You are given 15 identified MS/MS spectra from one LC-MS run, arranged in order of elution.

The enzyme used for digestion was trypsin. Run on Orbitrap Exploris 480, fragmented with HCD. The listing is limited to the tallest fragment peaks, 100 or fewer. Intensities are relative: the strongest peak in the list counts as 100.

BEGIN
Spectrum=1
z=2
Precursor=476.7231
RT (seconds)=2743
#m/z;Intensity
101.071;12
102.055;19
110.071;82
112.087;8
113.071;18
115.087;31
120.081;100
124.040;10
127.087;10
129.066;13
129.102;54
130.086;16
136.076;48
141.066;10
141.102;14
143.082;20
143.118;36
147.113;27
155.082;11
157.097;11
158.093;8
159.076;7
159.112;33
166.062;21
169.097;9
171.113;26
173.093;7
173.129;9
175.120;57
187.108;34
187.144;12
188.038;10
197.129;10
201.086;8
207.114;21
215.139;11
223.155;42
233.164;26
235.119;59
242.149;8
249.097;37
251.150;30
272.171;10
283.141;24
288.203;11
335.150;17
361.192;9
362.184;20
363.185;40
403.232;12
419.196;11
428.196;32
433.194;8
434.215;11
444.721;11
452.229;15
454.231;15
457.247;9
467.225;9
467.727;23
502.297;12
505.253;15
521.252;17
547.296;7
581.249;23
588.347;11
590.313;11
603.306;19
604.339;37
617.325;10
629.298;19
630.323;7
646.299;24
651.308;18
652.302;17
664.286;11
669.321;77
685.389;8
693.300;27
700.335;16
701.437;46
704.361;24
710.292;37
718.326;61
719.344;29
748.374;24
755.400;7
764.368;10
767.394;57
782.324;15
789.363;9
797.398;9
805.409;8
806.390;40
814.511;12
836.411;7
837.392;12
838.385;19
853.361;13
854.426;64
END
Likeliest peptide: AGLEM(+15.99)VC(+57.02)R with an M+1 precursor
Match confidence: strong, 85%
Could also be: none of these - very weak, 15%
Monoisotopic mass: 950.4314 Da
Ions assigned:
a2 101.071
imm(E) 102.055
imm(R-NH3) 112.087
b2 129.066
y1-NH3 158.093
y1 175.120
b3 242.149
y2 335.150
y3 434.215
b5-CH4SO 454.231
precursor-H2O++ 467.225
precursor-H2O++ isotope 467.727
y4 581.249
y5-CH4SO 646.299
y5 710.292

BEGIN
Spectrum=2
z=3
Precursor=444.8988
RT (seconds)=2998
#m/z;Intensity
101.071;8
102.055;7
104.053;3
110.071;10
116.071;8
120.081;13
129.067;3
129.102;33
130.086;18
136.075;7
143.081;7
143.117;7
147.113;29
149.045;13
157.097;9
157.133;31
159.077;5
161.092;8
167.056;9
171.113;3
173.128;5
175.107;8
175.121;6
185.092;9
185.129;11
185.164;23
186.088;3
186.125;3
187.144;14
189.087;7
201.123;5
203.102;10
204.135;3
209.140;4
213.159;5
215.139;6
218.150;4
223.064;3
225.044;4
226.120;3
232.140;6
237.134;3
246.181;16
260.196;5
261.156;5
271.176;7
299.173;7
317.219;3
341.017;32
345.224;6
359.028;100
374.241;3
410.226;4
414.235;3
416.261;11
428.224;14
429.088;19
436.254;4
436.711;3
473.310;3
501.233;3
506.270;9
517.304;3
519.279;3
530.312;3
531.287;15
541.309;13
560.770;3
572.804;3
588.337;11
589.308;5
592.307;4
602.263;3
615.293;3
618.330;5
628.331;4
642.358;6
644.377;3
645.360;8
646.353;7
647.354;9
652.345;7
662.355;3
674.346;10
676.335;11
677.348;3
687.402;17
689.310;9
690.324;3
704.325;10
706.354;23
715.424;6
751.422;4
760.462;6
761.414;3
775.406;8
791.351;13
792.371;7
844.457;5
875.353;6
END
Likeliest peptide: STGDKEALN(+0.98)AIGR
Match confidence: strong, 90%
Monoisotopic mass: 1331.6681 Da
Precursor error: +4.8 ppm
Ions assigned:
imm(E) 102.055
a2 161.092
y1 175.121
b2 189.087
y2 232.140
y3 345.224
y4 416.261
y5 531.287
y11++ 572.804
y6 644.377
b7 689.310
y7 715.424
y8 844.457

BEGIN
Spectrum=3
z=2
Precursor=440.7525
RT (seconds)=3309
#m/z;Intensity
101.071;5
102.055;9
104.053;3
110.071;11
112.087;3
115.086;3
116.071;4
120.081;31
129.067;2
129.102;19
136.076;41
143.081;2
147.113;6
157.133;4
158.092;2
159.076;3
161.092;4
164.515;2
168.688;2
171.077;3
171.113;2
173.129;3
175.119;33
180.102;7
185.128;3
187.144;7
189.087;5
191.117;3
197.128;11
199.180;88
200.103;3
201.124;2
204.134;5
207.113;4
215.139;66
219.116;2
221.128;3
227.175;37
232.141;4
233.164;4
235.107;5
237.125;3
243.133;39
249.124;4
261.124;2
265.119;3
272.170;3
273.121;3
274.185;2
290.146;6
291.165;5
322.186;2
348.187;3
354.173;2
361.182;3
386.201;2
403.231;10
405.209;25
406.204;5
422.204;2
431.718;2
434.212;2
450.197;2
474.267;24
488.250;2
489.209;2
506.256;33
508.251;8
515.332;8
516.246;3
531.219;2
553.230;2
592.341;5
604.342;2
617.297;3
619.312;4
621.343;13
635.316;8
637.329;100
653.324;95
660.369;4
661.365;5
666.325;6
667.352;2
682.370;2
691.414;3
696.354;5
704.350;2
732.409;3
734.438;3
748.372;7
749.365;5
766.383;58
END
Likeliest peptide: ILFTGGSGK with an M+1 precursor
Match confidence: very strong, 98%
Monoisotopic mass: 878.4862 Da
Ions assigned:
imm(F) 120.081
y1-H2O 129.102
y1 147.113
a2 199.180
y2 204.134
b2 227.175
y3 291.165
y4 348.187
y5 405.209
y6-H2O 488.250
y6 506.256
y7-H2O 635.316
y7 653.324

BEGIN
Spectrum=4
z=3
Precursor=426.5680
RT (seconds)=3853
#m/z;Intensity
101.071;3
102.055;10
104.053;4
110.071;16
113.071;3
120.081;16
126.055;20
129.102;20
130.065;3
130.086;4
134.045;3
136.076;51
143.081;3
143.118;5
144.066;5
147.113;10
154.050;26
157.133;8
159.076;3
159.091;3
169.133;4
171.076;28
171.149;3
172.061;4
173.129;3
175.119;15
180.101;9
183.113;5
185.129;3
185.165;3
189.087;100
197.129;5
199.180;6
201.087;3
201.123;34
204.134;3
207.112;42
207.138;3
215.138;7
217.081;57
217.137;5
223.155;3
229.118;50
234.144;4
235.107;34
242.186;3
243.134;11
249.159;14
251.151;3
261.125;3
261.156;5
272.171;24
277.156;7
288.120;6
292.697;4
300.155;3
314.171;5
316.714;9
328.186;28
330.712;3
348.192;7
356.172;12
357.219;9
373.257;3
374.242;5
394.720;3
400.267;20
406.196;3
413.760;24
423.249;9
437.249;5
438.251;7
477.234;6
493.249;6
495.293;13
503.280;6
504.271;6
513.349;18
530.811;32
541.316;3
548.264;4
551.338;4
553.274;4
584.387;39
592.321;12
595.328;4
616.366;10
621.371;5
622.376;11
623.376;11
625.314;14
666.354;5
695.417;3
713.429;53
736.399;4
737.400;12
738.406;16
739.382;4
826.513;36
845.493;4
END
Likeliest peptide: SEAYLEALKPR with an M+1 precursor
Match confidence: very strong, 99%
Monoisotopic mass: 1275.6823 Da
Ions assigned:
imm(E) 102.055
imm(Y) 136.076
AL-CO internal 157.133
y1 175.119
AL internal 185.129
a2 189.087
EA internal 201.087
AY-CO internal 207.112
LE-CO internal 215.138
b2 217.081
AY internal 235.107
LK internal 242.186
LE internal 243.134
YL-CO internal 249.159
y2 272.171
YL internal 277.156
b3 288.120
y5++ 292.697
LEA internal 314.171
AYL internal 348.192
y6++ 357.219
y3 400.267
YLE internal 406.196
y7++ 413.760
EAYL internal 477.234
y8++ 495.293
y4 513.349
y9++ 530.811
y5 584.387
y10++ 595.328
y6-H2O 695.417
y6 713.429
y7 826.513

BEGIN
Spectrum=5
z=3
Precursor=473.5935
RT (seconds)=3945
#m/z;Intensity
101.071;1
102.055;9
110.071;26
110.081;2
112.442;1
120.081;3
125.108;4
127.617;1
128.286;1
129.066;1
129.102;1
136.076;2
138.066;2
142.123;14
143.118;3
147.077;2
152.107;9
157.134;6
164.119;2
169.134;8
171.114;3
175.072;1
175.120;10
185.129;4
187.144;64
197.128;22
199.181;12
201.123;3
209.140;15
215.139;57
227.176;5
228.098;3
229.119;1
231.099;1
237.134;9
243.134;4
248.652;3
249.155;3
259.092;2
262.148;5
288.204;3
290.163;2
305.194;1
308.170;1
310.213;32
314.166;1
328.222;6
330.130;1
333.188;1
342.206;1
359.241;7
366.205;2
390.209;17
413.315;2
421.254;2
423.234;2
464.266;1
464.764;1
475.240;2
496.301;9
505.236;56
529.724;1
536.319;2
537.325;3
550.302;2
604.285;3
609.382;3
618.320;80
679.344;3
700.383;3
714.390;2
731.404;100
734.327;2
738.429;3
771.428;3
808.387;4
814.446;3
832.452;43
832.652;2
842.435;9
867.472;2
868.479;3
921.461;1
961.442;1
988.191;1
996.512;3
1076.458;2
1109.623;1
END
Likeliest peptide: HVALEEELHALR with an M+2 precursor
Match confidence: strong, 90%
Monoisotopic mass: 1415.7521 Da
Ions assigned:
imm(E) 102.055
imm(H) 110.071
y1 175.120
a2 209.140
b2 237.134
y4++ 248.652
y2 288.204
b3-H2O 290.163
y5++ 305.194
b3 308.170
y3 359.241
b4 421.254
y4 496.301
b5 550.302
y5 609.382
b6 679.344
y6 738.429
b7 808.387
y7 867.472
y7 isotope 868.479
b8 921.461
y8 996.512

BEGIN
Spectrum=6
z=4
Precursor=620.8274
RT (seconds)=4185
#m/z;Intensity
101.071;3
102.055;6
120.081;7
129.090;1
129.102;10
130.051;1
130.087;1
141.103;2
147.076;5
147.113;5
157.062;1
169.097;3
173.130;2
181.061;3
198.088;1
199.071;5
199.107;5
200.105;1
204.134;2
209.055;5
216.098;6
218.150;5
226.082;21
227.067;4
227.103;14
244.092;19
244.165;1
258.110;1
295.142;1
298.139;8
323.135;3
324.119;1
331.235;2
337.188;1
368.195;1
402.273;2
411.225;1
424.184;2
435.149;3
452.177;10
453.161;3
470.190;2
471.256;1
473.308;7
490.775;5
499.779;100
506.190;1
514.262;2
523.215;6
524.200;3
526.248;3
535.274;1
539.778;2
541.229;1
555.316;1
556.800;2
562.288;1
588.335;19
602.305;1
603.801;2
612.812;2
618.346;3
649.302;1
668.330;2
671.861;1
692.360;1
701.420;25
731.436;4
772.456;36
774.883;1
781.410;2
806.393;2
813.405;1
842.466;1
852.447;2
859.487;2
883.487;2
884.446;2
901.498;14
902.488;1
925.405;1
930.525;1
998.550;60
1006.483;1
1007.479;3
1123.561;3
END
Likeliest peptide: AGKDVMTDKPGVTTFAQLEDVKK with an M+2 precursor
Match confidence: strong, 90%
Monoisotopic mass: 2477.2836 Da
Protein: GFO/IDH/MocA family oxidoreductase (pRL90297, Q1M8E5)
Protein positions: 87-109
Species: Rhizobium johnstonii
Ions assigned:
a2 101.071
imm(E) 102.055
b3-H2O++ 120.081
y1-H2O 129.102
y1-NH3 130.087
y1 147.113
b5 471.256
b6 602.305
y5 618.346
y6 731.436
b15++ 774.883
y7-NH3 842.466
y7 859.487
y8 930.525

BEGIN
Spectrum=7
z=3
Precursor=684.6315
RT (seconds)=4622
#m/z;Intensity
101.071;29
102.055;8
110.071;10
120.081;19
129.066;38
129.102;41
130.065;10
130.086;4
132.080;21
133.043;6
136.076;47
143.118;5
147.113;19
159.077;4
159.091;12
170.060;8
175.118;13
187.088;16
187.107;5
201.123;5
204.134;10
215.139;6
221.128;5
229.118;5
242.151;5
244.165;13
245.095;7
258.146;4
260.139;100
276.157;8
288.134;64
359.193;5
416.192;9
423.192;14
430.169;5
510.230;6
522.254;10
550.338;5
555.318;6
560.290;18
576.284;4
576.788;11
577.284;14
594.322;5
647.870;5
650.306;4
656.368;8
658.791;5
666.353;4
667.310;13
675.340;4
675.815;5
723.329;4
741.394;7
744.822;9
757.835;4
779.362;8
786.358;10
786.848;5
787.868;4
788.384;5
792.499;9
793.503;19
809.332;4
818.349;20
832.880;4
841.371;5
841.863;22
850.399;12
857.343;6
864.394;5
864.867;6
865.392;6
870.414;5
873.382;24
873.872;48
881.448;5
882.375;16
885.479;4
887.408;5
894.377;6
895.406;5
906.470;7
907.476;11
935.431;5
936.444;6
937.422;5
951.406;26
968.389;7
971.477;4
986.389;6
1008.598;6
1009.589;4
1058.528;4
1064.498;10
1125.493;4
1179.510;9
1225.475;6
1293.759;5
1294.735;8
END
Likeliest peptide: TWQFGDHDLGDEQVM(+15.99)EK with an M+1 precursor
Match confidence: very strong, 99%
Monoisotopic mass: 2049.8738 Da
Protein: Oxidoreductase (RL0824, Q1ML35)
Protein positions: 270-286
Species: Rhizobium johnstonii
Ions assigned:
imm(Q) 101.071
imm(E) 102.055
imm(H) 110.071
imm(F) 120.081
y1-H2O 129.102
y1-NH3 130.086
y1 147.113
imm(W) 159.091
DL-CO internal 201.123
DL internal 229.118
y2-H2O 258.146
a2 260.139
y2 276.157
b2 288.134
y3-CH4SO 359.193
b3 416.192
y3 423.192
y4 522.254
y5 650.306
y11++ 658.791
y13++ 744.822
y6 779.362
y14-H2O++ 809.332
y14++ 818.349
y15-H2O++ 873.382
y15-NH3++ 873.872
y15++ 882.375
y8-CH4SO 887.408
y7 894.377
y8 951.406
y9 1064.498
y10 1179.510

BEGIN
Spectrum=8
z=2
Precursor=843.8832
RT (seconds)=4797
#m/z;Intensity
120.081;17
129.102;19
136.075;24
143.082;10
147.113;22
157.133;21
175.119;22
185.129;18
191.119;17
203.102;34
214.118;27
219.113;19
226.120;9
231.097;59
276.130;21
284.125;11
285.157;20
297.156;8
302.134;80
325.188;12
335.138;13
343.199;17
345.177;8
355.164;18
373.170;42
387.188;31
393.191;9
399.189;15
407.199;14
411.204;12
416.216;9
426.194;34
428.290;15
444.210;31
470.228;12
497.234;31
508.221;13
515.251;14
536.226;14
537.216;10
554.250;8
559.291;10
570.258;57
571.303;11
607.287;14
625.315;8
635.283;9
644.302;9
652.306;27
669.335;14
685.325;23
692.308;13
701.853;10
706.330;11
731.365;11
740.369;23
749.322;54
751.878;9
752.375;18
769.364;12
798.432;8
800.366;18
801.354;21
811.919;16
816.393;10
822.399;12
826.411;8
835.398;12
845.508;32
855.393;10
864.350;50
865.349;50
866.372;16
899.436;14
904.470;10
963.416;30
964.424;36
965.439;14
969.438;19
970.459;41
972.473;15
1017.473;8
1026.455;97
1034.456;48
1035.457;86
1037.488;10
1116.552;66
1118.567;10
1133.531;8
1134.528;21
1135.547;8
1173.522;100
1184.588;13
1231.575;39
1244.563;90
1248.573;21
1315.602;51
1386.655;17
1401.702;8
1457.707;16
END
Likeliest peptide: AFGYNVAVDGPSDAM(+15.99)R with an M+1 precursor
Match confidence: very strong, 99%
Monoisotopic mass: 1684.7515 Da
Ions assigned:
imm(F) 120.081
imm(Y) 136.075
y1 175.119
a2 191.119
b2 219.113
b3 276.130
y3 393.191
y4 508.221
b6-NH3 635.283
b6 652.306
y7-CH4SO 685.325
y6 692.308
b7-NH3 706.330
y7 749.322
b8 822.399
y8 864.350
y8 isotope 865.349
y9 963.416
y9 isotope 964.424
y10-CH4SO 970.459
y10 1034.456
y10 isotope 1035.457
y11 1133.531
y11 isotope 1134.528

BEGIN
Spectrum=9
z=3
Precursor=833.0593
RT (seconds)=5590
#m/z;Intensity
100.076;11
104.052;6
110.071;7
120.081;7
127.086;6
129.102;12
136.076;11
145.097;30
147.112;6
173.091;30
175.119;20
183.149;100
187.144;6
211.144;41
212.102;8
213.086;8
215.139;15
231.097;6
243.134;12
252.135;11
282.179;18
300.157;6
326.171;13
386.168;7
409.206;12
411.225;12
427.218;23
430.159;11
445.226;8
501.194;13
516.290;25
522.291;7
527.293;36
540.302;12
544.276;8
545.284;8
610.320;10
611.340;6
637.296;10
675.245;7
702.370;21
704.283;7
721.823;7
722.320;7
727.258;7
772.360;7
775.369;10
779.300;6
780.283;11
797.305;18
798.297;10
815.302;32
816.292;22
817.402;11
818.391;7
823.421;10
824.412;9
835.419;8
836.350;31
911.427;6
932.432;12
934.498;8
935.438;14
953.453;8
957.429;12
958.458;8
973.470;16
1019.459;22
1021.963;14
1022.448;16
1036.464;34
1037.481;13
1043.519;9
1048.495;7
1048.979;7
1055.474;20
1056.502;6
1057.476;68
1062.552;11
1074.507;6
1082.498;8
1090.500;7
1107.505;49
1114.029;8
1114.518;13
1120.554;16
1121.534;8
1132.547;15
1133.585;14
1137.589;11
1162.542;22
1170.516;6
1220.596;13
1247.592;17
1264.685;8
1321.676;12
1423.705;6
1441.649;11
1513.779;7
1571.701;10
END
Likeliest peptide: ATPIAETEIEGHDLSDDWGAAAAR with an M+1 precursor
Match confidence: very strong, 99%
Monoisotopic mass: 2495.1565 Da
Ions assigned:
imm(H) 110.071
a2 145.097
b2 173.091
y1 175.119
b3-H2O 252.135
IEG internal 300.157
y8++ 409.206
PIAE internal 411.225
y6 516.290
y7 702.370
y22+++ 775.369
y8 817.402
y9 932.432
y18++ 957.429
y10 1019.459
y19++ 1021.963
y20-NH3++ 1048.979
y20++ 1057.476
b21++ 1090.500
y21++ 1114.029
y11-H2O 1114.518
y11 1132.547
y22++ 1162.542
y14 1441.649

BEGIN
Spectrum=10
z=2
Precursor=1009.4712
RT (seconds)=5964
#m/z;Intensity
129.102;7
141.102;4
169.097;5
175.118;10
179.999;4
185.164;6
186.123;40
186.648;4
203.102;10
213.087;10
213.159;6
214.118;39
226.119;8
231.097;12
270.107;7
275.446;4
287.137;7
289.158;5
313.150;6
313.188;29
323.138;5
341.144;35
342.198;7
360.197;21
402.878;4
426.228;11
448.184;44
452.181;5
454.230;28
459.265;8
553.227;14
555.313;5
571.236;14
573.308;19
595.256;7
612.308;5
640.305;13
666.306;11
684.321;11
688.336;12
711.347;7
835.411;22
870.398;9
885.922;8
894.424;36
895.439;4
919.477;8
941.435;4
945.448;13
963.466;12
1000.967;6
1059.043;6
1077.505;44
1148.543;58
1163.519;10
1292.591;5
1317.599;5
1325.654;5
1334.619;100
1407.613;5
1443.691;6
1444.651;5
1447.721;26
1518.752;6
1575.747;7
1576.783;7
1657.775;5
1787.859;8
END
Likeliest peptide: TEPN(+0.98)GAIWANQFDNVANR
Match confidence: strong, 95%
Monoisotopic mass: 2016.9290 Da
Precursor error: -0.6 ppm
Ions assigned:
y1 175.118
NV-CO internal 186.123
a2 203.102
b2-H2O 213.087
NV internal 214.118
b2 231.097
PN(+0.98)G internal 270.107
y2 289.158
PN(+0.98)GA internal 341.144
y3 360.197
PN(+0.98)GAI internal 454.230
y4 459.265
b6-H2O 553.227
b6 571.236
y5 573.308
PN(+0.98)GAIW internal 640.305
b7-H2O 666.306
b7 684.321
y6 688.336
y7 835.411
b8 870.398
y16-NH3++ 885.922
y16++ 894.424
b9 941.435
y8-H2O 945.448
y8 963.466
precursor-NH3++ 1000.967
y9 1077.505
y10 1148.543
y11-NH3 1317.599
y11 1334.619
y12 1447.721
y13 1518.752
y14 1575.747
y16 1787.859

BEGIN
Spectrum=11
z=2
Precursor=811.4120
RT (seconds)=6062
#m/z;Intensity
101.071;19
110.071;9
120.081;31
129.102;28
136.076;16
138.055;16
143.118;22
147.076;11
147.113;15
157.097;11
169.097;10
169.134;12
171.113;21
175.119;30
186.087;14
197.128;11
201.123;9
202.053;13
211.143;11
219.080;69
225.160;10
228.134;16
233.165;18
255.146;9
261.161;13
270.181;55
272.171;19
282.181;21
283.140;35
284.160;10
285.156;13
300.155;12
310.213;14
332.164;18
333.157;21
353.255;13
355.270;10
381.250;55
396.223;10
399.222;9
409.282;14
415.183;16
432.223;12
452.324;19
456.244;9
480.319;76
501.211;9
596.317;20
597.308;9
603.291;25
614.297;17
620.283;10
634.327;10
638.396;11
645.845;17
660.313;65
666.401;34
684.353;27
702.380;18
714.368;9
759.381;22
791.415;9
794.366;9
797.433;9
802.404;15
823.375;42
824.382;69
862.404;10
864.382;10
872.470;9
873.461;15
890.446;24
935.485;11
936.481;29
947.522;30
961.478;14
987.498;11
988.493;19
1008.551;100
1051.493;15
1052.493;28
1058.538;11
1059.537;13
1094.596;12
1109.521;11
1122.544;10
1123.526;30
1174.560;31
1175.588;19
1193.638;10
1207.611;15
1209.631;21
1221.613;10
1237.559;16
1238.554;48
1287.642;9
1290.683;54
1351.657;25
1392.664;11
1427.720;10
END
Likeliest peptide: VGILDADIYGPSM(+15.99)PR with an M+2 precursor
Match confidence: very strong, 99%
Monoisotopic mass: 1618.8025 Da
Ions assigned:
a2 129.102
imm(Y) 136.076
b2 157.097
y1 175.119
y2-NH3 255.146
b3 270.181
y2 272.171
y6-CH4SO 596.317
y5 603.291
y6 660.313
b7 684.353
y7-CH4SO 759.381
b8 797.433
y7 823.375
y7 isotope 824.382
y9 1051.493
y9 isotope 1052.493
y11 1237.559
y11 isotope 1238.554

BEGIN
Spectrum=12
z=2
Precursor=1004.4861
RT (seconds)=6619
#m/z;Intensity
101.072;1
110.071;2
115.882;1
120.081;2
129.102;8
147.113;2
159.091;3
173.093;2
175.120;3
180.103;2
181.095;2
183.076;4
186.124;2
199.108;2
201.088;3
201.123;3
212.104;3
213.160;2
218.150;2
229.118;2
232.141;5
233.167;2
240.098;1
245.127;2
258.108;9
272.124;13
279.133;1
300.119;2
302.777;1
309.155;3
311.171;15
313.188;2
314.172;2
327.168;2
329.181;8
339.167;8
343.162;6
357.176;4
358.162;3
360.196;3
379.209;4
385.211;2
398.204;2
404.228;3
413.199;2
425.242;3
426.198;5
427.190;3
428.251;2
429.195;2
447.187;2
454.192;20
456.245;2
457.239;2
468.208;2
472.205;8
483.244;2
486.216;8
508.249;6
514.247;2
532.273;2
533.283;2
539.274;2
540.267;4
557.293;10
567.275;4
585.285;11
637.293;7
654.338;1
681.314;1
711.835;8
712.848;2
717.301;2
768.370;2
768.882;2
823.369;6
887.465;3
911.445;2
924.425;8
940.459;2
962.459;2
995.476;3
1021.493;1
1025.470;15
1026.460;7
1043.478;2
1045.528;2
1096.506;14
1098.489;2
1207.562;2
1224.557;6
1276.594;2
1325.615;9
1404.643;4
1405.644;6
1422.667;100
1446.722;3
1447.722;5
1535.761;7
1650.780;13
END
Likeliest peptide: EAGVDLPTQATTWEEFGR with an M+1 precursor
Match confidence: strong, 90%
Monoisotopic mass: 2005.9381 Da
Ions assigned:
imm(Q) 101.072
imm(F) 120.081
imm(W) 159.091
a2 173.093
y1 175.120
PT-H2O internal 181.095
b2-H2O 183.076
PT internal 199.108
b2 201.088
DL-CO internal 201.123
DL internal 229.118
y2 232.141
b3-H2O 240.098
b3 258.108
GVD internal 272.124
PTQ-H2O internal 309.155
PTQ internal 327.168
a4 329.181
b4-H2O 339.167
AGVD internal 343.162
b4 357.176
y3 379.209
GVDL internal 385.211
PTQA internal 398.204
VDLP internal 425.242
b5-H2O 454.192
b5 472.205
y4 508.249
a6 557.293
b6-H2O 567.275
b6 585.285
y5 637.293
y12++ 711.835
y13++ 768.370
y6 823.369
b9 911.445
y7 924.425
precursor-NH3++ 995.476
y8 1025.470
y9 1096.506
y10 1224.557
y11 1325.615
y12-H2O 1404.643
y12-NH3 1405.644
y12 1422.667
y13 1535.761
y14 1650.780

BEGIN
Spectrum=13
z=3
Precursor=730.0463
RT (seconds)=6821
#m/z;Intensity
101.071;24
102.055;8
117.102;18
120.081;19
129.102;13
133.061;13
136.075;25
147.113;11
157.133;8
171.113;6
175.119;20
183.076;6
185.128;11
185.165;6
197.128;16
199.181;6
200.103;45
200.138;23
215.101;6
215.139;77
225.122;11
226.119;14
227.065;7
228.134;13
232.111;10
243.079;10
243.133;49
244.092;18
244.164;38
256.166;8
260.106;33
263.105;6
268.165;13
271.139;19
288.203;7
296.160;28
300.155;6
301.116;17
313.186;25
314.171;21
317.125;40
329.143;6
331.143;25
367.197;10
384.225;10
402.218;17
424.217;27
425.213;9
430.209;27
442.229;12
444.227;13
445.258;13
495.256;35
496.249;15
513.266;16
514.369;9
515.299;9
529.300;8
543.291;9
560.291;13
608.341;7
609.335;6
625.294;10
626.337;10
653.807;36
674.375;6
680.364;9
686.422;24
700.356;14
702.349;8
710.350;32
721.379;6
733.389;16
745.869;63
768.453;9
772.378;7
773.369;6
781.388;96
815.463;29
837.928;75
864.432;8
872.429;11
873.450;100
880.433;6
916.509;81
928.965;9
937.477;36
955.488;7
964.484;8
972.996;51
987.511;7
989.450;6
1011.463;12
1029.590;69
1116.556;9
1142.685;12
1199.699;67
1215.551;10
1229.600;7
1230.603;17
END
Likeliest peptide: ELAQALAAIGSGVFSPDDRNR with an M+1 precursor
Match confidence: very strong, 99%
Monoisotopic mass: 2186.1080 Da
Ions assigned:
imm(Q) 101.071
a1 102.055
imm(F) 120.081
LA-CO internal 157.133
IG internal 171.113
y1 175.119
LA internal 185.128
AQ internal 200.103
a2 215.139
b2-H2O 225.122
b2 243.133
ALA internal 256.166
AQA internal 271.139
b3-H2O 296.160
LAQ internal 313.186
b3 314.171
LAQA internal 384.225
b4-H2O 424.217
y7++ 430.209
b4 442.229
y3 445.258
b5-H2O 495.256
b5 513.266
y4 560.291
b6-H2O 608.341
y11++ 625.294
y12++ 653.807
b7-NH3 680.364
y13++ 710.350
y14++ 745.869
y6 772.378
y15++ 781.388
y16++ 837.928
y17-H2O++ 864.432
y17++ 873.450
y18-NH3++ 928.965
y18++ 937.477
y19-NH3++ 964.484
y19++ 972.996
y8-NH3 989.450

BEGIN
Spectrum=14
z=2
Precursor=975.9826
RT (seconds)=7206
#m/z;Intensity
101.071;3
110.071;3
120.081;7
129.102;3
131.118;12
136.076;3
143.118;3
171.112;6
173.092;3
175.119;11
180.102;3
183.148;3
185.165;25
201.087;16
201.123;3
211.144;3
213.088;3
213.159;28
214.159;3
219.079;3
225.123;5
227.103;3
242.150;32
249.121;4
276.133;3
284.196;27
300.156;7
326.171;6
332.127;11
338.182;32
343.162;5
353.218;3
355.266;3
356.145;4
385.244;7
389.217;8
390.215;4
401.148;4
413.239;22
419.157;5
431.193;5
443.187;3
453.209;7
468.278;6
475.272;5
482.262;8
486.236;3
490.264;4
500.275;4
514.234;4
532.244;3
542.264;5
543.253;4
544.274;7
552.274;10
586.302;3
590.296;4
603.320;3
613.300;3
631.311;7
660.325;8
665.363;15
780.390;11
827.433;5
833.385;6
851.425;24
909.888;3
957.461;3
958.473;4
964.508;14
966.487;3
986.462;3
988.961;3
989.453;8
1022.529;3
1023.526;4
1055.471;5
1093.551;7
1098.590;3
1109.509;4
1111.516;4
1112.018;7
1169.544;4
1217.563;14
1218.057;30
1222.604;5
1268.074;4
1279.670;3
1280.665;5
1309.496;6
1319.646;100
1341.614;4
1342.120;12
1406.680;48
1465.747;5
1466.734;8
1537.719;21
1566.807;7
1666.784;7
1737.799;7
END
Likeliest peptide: LVAEMSPEEIADIVDYR with an M+1 precursor
Match confidence: very strong, 99%
Monoisotopic mass: 1948.9452 Da
Ions assigned:
imm(Y) 136.076
VA-CO internal 143.118
VA internal 171.112
AE-CO internal 173.092
y1 175.119
a2 185.165
AE internal 201.087
b2 213.159
MS internal 219.079
PE internal 227.103
b3 284.196
VAE internal 300.156
AEM internal 332.127
y2 338.182
PEE internal 356.145
a4 385.244
b4 413.239
AEMS internal 419.157
VAEM internal 431.193
y3 453.209
b5 544.274
y4 552.274
a6 603.320
b6-H2O 613.300
b6 631.311
y11++ 660.325
y5 665.363
y6 780.390
y7 851.425
y8 964.508
y9 1093.551
y10 1222.604
y11 1319.646
y12 1406.680
y13 1537.719
y15 1737.799

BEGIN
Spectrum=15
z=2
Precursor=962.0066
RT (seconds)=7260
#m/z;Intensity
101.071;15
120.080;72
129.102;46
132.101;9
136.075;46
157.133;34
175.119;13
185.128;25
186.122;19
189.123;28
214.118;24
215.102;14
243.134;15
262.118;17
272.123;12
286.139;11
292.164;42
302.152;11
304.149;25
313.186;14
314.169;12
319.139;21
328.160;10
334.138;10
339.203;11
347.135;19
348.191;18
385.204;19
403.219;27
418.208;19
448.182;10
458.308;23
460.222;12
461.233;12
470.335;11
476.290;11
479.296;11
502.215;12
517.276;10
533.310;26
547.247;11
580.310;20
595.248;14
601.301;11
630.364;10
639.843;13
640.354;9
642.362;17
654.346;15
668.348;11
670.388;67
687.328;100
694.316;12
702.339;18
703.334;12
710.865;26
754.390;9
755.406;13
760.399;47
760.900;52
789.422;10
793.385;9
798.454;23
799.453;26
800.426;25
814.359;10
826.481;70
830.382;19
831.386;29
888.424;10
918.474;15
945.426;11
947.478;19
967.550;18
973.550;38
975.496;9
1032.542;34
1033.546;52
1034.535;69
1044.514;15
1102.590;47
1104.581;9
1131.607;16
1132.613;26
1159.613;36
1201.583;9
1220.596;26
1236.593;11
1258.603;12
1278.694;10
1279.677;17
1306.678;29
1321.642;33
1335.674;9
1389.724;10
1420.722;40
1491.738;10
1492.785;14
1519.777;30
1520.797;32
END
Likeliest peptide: AIYKGPPVFEGFNVVDGI with an M+1 precursor
Match confidence: very strong, 99%
Monoisotopic mass: 1920.9985 Da
Ions assigned:
imm(F) 120.080
y1 132.101
imm(Y) 136.075
a2 157.133
b2 185.128
y2 189.123
VDG internal 272.123
y3-H2O 286.139
y3 304.149
NVV internal 313.186
VVD internal 314.169
GFN internal 319.139
FEG internal 334.138
b3 348.191
y4-H2O 385.204
y4 403.219
GFNV internal 418.208
EGFN internal 448.182
b4 476.290
b5 533.310
b11++ 580.310
b6 630.364
b13++ 710.865
b14++ 760.399
b14++ isotope 760.900
b8 826.481
b9 973.550
b10 1102.590
b11 1159.613
a12 1278.694
b12 1306.678
b13 1420.722